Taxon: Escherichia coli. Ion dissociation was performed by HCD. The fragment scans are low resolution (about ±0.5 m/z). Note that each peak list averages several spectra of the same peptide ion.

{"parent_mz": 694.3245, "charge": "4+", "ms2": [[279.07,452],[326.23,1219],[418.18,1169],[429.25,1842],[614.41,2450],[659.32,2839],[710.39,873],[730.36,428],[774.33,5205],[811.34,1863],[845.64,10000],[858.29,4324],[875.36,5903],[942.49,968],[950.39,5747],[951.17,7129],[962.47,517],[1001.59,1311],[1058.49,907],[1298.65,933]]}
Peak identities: 418.18 y4, 429.25 b8-H2O++, 614.41 y6, 659.32 b6, 774.33 b7, 845.64 y16++, 875.36 b8, 942.49 y10-H2O, 950.39 y18++, 1058.49 y20++, 1298.65 y13
Sequence: M[Oxidation]AM[Oxidation]HGVDTPIDYLNSHGTSTPVGDVK
Confidence: probable
Formula: C117H184N32O42S2; Explained intensity: 68%; Cleavages seen: 7 of 25; Protein: 3-oxoacyl-[acyl-carrier-protein] synthase 1 (fabB, P0A953); Organism: Escherichia coli; Residues whose order the peaks leave open: M1-V6, P9-I10, D11-L13, N14-T20, P21-V22, G23-K26